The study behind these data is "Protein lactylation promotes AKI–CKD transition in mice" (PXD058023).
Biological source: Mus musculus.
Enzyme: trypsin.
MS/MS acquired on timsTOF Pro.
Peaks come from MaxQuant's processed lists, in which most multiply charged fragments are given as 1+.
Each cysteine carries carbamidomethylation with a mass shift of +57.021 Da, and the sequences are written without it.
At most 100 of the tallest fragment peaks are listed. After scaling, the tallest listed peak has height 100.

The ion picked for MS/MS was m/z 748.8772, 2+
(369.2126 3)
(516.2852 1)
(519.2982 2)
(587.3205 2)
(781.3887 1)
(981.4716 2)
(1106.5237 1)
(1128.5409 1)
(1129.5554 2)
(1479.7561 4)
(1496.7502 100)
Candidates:
1. PGK[hydroxyisobutyryl]FAEFDQIMK (uncertain, 40%)
2. something unlisted (uncertain, 60%)
Precursor neutral mass: 1495.740 Da
Ion assignments:
  519.2982 y4
  781.3887 y6
  981.4716 y8
  1128.5409 y9
  369.2126 b3
  516.2852 b4
  587.3205 b5
  1106.5237 b9
  1496.7502 p